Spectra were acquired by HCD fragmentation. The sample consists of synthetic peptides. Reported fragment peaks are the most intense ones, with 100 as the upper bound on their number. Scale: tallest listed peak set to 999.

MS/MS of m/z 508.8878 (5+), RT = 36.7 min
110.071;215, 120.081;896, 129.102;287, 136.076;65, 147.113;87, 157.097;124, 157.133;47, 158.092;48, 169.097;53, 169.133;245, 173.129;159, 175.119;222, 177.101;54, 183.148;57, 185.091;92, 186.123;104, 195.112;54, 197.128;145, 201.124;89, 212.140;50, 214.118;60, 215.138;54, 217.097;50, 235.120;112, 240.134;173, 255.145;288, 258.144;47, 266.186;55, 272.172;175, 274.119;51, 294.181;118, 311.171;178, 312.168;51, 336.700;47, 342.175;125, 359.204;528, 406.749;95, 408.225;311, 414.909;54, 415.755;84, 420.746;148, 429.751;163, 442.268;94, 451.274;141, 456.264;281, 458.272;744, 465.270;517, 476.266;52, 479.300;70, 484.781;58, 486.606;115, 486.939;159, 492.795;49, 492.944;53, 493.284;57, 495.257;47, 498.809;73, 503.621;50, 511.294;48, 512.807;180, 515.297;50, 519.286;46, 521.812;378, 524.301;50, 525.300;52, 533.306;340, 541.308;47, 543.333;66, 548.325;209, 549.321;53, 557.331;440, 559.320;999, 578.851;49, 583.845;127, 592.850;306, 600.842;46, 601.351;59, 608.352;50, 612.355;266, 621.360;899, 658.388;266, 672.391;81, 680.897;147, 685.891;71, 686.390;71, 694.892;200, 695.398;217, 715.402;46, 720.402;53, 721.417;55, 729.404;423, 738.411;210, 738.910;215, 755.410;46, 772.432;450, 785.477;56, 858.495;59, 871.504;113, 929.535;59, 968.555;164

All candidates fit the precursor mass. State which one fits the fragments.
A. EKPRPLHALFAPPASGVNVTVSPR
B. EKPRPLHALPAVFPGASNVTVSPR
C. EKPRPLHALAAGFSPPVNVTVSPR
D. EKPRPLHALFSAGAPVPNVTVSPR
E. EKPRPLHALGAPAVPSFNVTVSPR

Answer: C (EKPRPLHALAAGFSPPVNVTVSPR). b and y ions that find a matching peak: 17 for A, 16 for B, 25 for C, 20 for D and 17 for E.

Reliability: 99%
Explained peaks: 175.119: y1 | 272.172: y2 | 359.204: y3 | 458.272: y4 | 559.320: y5 | 658.388: y6 | 772.432: y7 | 871.504: y8 | 968.555: y9 | 484.781: y9++ | 533.306: y10++ | 729.404: y21+++ | 258.144: b2 | 511.294: b4 | 608.352: b5 | 858.495: b7 | 429.751: b7++ | 929.535: b8 | 465.270: b8++ | 521.812: b9++ | 557.331: b10++ | 592.850: b11++ | 621.360: b12++ | 694.892: b13++ | 738.411: b14++ | 158.092: y1-NH3 | 255.145: y2-NH3 | 342.175: y3-NH3 | 541.308: y5-H2O | 755.410: y7-NH3 | 476.266: y9-NH3++ | 524.301: y10-H2O++ | 240.134: b2-H2O | 169.097: b3-H2O++ | 493.284: b4-H2O | 420.746: b7-H2O++ | 456.264: b8-H2O++ | 512.807: b9-H2O++ | 548.325: b10-H2O++ | 583.845: b11-H2O++ | 612.355: b12-H2O++ | 685.891: b13-H2O++ | 157.097: internal-SP-CO | 169.133: internal-PV-CO | 173.129: internal-VT-CO | 185.091: internal-SP | 186.123: internal-VN-CO | 195.112: internal-PP | 197.128: internal-PV | 201.124: internal-VT | 214.118: internal-VN | 294.181: internal-PPV | 311.171: internal-PVN | 408.225: internal-PPVN | 672.391: internal-PRPLHA | 110.071: H immonium | 120.081: F immonium | 686.390: b13-H2O++ M+1 | 695.398: b13++ M+1 | 738.910: b14++ M+1